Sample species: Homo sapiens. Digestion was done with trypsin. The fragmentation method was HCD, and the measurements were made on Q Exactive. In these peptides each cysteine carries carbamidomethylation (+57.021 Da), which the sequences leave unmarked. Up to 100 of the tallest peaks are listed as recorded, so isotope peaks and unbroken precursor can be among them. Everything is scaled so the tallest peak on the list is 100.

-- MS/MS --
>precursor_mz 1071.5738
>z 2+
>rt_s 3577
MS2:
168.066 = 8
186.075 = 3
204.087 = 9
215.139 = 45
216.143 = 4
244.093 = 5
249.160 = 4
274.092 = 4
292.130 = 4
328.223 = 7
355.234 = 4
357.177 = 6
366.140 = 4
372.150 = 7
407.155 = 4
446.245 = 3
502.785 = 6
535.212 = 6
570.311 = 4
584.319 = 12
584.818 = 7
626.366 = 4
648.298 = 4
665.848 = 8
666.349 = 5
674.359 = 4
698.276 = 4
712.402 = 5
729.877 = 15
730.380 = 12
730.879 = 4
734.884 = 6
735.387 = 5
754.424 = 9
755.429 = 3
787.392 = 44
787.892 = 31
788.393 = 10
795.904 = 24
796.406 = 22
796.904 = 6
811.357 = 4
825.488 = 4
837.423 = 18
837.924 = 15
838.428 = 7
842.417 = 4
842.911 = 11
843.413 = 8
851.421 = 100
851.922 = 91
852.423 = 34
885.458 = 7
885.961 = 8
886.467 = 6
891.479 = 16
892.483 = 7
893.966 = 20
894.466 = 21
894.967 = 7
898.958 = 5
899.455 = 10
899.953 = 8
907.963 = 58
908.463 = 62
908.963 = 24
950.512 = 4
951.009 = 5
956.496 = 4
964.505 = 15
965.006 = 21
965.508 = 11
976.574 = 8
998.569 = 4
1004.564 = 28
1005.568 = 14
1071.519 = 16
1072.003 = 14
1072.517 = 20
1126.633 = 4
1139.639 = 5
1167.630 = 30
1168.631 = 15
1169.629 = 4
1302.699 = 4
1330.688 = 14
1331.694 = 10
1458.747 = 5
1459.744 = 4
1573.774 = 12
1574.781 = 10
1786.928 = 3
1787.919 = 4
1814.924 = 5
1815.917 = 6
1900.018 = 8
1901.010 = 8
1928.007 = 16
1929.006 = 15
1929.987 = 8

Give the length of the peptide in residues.
It has 17 residues.

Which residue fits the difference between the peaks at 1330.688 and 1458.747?
The gap amounts to 128.059; the matching residue is glutamine (Q) at residue mass 128.059.

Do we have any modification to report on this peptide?
No, nothing to report.

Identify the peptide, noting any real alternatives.
VQLREQHLYYQDQLLPV (confident, 99%)

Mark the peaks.
215.139 y2
216.143 y2+i
244.093 QD internal
292.130 YQ internal
328.223 y3
355.234 QLL internal
357.177 DQL internal
372.150 QDQ internal
407.155 YQD internal
502.785 b8(2+)
535.212 YQDQ internal
584.319 b9(2+)
584.818 b9(2+)+i
626.366 b5
665.848 b10(2+)
666.349 b10(2+)+i
729.877 b11(2+)
730.380 b11(2+)+i
730.879 b11(2+)+2i
754.424 b6
755.429 b6+i
787.392 b12(2+)
787.892 b12(2+)+i
788.393 b12(2+)+2i
842.417 b13-H2O(2+)
842.911 b13-NH3(2+)
843.413 b13-NH3(2+)+i
851.421 b13(2+)
851.922 b13(2+)+i
852.423 b13(2+)+2i
891.479 b7
892.483 b7+i
898.958 b14-H2O(2+)
899.455 b14-NH3(2+)
899.953 b14-NH3(2+)+i
907.963 b14(2+)
908.463 b14(2+)+i
908.963 b14(2+)+2i
964.505 b15(2+)
965.006 b15(2+)+i
965.508 b15(2+)+2i
976.574 a8
1004.564 b8
1005.568 b8+i
1139.639 a9
1167.630 b9
1168.631 b9+i
1169.629 b9+2i
1302.699 a10
1330.688 b10
1331.694 b10+i
1458.747 b11
1459.744 b11+i
1573.774 b12
1574.781 b12+i
1786.928 a14
1787.919 a14+i
1814.924 b14
1815.917 b14+i
1900.018 a15
1901.010 a15+i
1928.007 b15
1929.006 b15+i